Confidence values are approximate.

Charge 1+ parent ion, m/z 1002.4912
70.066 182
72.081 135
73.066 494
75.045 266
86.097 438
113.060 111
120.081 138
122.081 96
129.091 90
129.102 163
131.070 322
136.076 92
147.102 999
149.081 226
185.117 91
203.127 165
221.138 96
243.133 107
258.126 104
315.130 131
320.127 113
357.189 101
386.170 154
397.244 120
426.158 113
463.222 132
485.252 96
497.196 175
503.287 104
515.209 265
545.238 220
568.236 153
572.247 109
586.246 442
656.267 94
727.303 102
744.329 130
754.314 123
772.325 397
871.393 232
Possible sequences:
1. AEADGAAWVL	90%
Chemical formula: C45H67N11O15 | Monoisotopic mass: 1001.4818 Da | Intensity explained: 36% | Bonds covered: 4 of 9 | Protein's organism: Homo sapiens | Neutral mass: 1001.484 Da
Assignments:
ion	m/z
b7	586.246
L/I immonium	86.097
b8	772.325
b6	515.209
b9	871.393
b6-18	497.196
b7-18	568.236
V immonium	72.081
int ADGA	315.130
a8	744.329
b8-18	754.314
b5-18	426.158
int AWV	357.189

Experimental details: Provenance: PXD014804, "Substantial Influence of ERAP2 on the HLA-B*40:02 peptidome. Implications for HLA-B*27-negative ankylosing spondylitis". The sample was prepared from Homo sapiens. Experimental condition: strain: HMy2.C1R transfected with HLA-B*40:02; material: B lymphoblastoid cells; extract: HLA class I-bound peptides (W6/32 immunoaffinity, acid elution). Protease digestion: not performed. Mass spectrometer Q Exactive, fragmentation HCD.